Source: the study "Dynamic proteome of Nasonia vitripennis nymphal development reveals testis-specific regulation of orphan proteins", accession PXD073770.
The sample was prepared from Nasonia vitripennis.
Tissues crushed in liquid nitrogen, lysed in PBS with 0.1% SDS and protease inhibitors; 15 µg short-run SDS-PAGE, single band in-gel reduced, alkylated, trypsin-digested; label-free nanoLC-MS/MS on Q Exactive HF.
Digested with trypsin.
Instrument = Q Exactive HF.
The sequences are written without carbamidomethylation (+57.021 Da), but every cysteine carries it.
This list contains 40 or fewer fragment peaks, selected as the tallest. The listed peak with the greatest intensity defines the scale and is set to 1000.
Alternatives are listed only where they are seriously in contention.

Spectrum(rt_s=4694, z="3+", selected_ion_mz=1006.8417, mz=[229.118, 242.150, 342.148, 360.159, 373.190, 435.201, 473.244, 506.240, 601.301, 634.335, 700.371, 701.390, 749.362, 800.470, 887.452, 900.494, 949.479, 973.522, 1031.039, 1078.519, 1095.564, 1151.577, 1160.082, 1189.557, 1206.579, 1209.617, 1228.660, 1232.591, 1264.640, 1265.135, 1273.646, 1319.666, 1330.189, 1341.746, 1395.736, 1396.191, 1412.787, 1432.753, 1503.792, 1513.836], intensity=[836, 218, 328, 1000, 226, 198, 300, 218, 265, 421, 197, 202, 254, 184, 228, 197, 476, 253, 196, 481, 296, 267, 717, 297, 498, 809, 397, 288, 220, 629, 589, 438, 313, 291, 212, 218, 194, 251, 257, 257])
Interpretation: EVMIQVEEDSKNIALLQESLDKACQK
Match probability: 99%
Formula: C127H216N34O46S2
Calculated mass: 3017.5049 Da
Precursor error: -0.6 ppm
Bonds covered: 18 of 25
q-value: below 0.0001
Species: Nasonia vitripennis
Order not fixed by the main ion series: E1-V2, S10-I13, S19-L20, C24-K26
Peak identities: {"b3": 360.159, "b2": 229.118, "y21 2+": 1209.617, "y20 2+": 1160.082, "y22-NH3 2+": 1265.135, "y22 2+": 1273.646, "y10": 1206.579, "y9": 1078.519, "y8": 949.479, "y11": 1319.666, "y5": 634.335, "b3-H2O": 342.148, "y23 2+": 1330.189, "b4": 473.244, "y10-NH3": 1189.557, "y19 2+": 1095.564, "y20-NH3 2+": 1151.577, "b5": 601.301, "y13": 1503.792, "y6": 749.362, "y17 2+": 973.522, "y12": 1432.753, "MIQ internal": 373.190, "y22-H2O 2+": 1264.640, "IQ internal": 242.150, "y4": 506.240, "y3": 435.201, "b6": 700.371, "y18 2+": 1031.039}